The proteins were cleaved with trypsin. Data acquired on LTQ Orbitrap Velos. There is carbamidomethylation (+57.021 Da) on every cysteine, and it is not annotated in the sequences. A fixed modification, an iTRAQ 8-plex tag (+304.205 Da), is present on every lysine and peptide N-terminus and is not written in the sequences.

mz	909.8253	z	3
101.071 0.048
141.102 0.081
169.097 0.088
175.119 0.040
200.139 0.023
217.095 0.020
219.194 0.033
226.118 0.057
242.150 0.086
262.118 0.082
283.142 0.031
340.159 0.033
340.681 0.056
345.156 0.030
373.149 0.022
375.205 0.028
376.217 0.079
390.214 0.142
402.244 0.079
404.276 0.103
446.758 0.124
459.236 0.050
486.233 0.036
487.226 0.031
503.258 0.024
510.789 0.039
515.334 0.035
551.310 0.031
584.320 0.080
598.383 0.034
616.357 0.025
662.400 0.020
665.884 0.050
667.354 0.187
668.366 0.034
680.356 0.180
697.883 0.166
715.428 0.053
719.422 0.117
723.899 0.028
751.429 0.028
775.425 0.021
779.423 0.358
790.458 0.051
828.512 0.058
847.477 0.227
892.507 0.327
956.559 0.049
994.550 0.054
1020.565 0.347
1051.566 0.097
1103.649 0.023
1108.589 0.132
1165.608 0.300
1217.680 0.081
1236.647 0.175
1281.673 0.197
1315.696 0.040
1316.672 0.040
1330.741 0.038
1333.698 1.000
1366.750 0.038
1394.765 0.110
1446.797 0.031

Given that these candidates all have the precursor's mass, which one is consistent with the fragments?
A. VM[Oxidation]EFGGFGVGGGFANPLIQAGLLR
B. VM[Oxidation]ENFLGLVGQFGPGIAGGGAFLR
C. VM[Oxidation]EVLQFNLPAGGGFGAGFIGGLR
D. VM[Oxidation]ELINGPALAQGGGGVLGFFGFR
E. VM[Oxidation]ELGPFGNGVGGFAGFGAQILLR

C, sequence VM[Oxidation]EVLQFNLPAGGGFGAGFIGGLR.

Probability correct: 99%
Ion assignments:
  1333.698 y(15)
  779.423 b(4)
  1020.565 b(6)
  892.507 b(5)
  1165.608 y(13)
  847.477 y(9)
  1281.673 b(8)
  667.354 y(15)^2+
  680.356 b(3)
  1236.647 y(14)
  1108.589 y(12)
  719.422 y(7)
  1394.765 b(9)
  404.276 b(1)
  1051.566 y(11)
  169.097 int(PA)
  242.150 int(LQ)
  262.118 int(FN)
  1217.680 b(8)-CH4SO
  141.102 int(PA-CO)
  402.244 y(4)
  828.512 b(5)-CH4SO
  226.118 int(PAG)
  994.550 y(10)
  715.428 b(4)-CH4SO
  790.458 y(8)
  101.071 Imm-Q
  175.119 y(1)
  1316.672 y(15)-NH3
  515.334 y(5)
  340.159 int(PAGGG)
  1446.797 y(16)
  283.142 int(PAGG)
  487.226 int(PAGGGF)
  551.310 b(2)
  751.429 a(4)
  375.205 int(FNL)
  723.899 y(16)^2+
  616.357 b(3)-CH4SO
  503.258 int(LQFN)
  662.400 y(6)